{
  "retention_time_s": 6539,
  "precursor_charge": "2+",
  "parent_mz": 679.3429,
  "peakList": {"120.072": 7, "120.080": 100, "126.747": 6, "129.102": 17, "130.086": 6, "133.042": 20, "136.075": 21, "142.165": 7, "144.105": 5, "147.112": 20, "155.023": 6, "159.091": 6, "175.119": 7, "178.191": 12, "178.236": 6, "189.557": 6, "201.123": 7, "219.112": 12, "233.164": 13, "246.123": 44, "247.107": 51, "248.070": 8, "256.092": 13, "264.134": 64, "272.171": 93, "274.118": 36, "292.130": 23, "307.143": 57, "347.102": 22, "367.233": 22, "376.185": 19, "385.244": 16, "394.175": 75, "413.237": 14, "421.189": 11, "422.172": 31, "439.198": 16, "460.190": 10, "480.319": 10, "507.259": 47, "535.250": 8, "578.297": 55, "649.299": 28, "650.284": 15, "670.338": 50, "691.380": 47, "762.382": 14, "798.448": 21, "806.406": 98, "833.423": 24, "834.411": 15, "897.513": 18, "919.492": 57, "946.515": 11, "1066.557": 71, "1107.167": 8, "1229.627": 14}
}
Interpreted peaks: imm F (120.08); y1-H2O (129.10); y1-NH3 (130.09); imm C(cam) (133.04); imm Y (136.08); y1 (147.11); int. LS (201.12); int. SC[Carbamidomethyl] (248.07); a2 (264.13); b2-H2O (274.12); b2 (292.13); y2 (307.14); int. FLD (376.19); int. LALS (385.24); y3 (394.18); int. LDLA (413.24); b3-H2O (421.19); b3-NH3 (422.17); b3 (439.20); y4 (507.26); b4-NH3 (535.25); y5 (578.30); b5-H2O (649.30); b5-NH3 (650.28); p-H2O++ (670.34); y6 (691.38); b6-H2O (762.38); y7 (806.41); b7-H2O (833.42); b7-NH3 (834.41); y8 (919.49); y9 (1066.56); y10 (1229.63)
Peptide call: QYFLDLALSC[Carbamidomethyl]K
Posterior probability: 99%
Elemental formula: C62H96N14O18S
Mass error: -2.6 ppm
Explained intensity: 73%
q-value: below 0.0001
Protein's organism: Homo sapiens

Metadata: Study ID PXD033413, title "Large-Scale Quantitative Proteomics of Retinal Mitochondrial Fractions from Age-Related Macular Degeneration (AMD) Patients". Derived from Homo sapiens. Experimental condition: material: retinal pigment epithelium, organelle-enriched fraction; clinical group: early AMD (Minnesota Grading System stage 2). Protein cleavage by trypsin. The spectra were recorded on Orbitrap Fusion Lumos.